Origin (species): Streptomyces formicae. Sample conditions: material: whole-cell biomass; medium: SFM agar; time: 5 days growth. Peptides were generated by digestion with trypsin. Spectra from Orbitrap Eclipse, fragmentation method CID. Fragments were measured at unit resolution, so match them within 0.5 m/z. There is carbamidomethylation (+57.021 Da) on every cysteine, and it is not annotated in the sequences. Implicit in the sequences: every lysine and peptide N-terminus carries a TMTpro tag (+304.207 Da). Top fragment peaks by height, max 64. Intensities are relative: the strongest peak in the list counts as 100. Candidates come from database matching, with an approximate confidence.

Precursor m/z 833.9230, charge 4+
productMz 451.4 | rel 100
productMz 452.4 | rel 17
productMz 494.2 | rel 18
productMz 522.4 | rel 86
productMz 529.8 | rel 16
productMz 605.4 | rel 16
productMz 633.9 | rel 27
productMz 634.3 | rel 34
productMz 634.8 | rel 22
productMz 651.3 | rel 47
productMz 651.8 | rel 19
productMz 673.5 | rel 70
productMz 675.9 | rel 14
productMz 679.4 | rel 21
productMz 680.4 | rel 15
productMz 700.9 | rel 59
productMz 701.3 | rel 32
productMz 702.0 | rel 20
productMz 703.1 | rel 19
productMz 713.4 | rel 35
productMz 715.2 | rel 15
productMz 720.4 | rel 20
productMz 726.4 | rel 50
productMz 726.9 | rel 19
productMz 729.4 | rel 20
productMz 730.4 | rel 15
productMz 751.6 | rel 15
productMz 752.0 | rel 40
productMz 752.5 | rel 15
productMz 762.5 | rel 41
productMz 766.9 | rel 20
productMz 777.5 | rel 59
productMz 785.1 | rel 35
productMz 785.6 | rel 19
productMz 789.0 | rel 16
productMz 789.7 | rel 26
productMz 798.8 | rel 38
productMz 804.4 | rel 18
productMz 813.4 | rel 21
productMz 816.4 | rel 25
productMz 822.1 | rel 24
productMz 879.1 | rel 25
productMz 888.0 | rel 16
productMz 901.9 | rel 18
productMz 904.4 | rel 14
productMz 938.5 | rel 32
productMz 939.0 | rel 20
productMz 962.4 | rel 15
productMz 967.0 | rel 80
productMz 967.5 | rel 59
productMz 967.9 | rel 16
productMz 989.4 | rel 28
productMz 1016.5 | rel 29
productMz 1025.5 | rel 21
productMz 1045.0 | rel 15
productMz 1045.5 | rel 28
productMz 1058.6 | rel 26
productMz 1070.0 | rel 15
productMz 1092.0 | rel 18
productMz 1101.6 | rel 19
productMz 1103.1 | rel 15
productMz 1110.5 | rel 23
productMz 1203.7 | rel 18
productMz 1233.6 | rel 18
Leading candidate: DGGGGEPLAADGVGDLADAITESFGSFAK - 90%
Matched intensity: 32%
Backbone bonds with an ion: 10 of 28
Source protein: Superoxide dismutase (KY5_2762, A0A291Q7L3)
Measured neutral mass: 3331.663 Da
Residues the ladder does not order: D1-E6, P7-A9, A10-D11, D15-A17, D18-F24, G25-F27
Interpreted peaks: y1 451.4, y1 isotope 452.4, y2 522.4, y3-H2O or b12++ 651.3, b14++ 729.4, b6 777.5, y12++ 789.0, y5 813.4, b17++ 879.1, y15++ 938.5, y16++ 967.0, y17++ 1016.5, y18++ 1045.0, b9 1058.6